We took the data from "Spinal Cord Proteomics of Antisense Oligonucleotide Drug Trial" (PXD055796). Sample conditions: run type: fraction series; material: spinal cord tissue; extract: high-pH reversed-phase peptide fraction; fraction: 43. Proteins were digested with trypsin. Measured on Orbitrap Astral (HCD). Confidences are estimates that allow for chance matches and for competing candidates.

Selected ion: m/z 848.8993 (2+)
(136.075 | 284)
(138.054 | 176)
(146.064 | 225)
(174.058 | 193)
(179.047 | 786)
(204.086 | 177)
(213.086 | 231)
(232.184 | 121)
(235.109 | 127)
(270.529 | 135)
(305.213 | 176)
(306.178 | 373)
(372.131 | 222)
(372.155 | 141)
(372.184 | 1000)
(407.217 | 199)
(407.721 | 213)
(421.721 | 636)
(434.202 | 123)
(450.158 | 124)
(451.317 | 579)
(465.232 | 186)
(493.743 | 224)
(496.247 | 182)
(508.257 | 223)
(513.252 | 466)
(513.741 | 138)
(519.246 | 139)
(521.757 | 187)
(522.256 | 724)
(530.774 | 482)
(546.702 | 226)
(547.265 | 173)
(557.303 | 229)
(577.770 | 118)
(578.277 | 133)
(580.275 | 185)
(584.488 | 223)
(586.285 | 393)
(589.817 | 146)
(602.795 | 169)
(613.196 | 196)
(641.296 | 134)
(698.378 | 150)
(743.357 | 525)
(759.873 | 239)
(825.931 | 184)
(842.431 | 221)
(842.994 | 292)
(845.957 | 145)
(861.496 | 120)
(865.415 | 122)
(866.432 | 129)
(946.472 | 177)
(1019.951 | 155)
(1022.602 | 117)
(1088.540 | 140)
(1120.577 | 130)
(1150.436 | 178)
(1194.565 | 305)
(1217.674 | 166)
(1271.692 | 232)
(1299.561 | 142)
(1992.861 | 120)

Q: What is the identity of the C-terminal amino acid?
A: It is cysteine (C).

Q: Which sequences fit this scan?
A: (+304.21)-DHADVSNQLYAC(+57.02) (confidence 99%)

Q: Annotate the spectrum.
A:
179.047	y1
557.303	b2
743.357	b4
842.431	b5
465.232	b6²⁺
522.256	b7²⁺
586.285	b8²⁺
759.873	b11²⁺
513.252	b7-H2O²⁺
513.741	b7-NH3²⁺
577.770	b8-NH3²⁺
136.075	imm. Y
305.213	tag ion

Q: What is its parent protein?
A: V-type proton ATPase subunit B, brain isoform (ATP6V1B2, P21281), residues 414 to 425.